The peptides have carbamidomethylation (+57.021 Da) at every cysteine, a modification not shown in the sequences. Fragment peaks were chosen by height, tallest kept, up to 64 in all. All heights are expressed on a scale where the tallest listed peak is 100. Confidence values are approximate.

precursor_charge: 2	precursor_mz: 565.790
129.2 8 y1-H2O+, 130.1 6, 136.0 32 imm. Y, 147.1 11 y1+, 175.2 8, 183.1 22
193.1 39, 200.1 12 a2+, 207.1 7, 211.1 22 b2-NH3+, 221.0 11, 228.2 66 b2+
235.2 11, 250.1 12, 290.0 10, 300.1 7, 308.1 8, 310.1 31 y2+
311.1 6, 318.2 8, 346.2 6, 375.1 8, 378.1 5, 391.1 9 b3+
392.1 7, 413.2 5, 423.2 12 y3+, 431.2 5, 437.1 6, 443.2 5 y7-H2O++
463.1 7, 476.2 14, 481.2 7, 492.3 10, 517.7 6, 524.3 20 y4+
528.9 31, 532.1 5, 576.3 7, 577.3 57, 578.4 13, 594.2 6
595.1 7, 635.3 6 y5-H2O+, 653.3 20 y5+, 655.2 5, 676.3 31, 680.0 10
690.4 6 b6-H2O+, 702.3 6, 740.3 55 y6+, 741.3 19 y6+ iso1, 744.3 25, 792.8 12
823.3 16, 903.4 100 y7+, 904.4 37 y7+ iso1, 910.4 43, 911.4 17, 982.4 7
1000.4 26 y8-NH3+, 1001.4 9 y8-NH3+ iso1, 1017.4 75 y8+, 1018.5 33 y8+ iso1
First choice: INYSETLYK 99%
Mods: none | Theoretical neutral mass: 1129.5655 Da | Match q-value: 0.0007 | Source protein: Nebulin (NEB, P20929) | Organism: Homo sapiens | Observed mass: 1129.565 Da

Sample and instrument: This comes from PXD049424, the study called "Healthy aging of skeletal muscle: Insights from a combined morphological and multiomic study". The sample is from Homo sapiens. For digestion, trypsin was used. Spectra from Orbitrap Fusion Lumos, fragmentation method HCD. Fragments were measured at unit resolution, so match them within 0.5 m/z.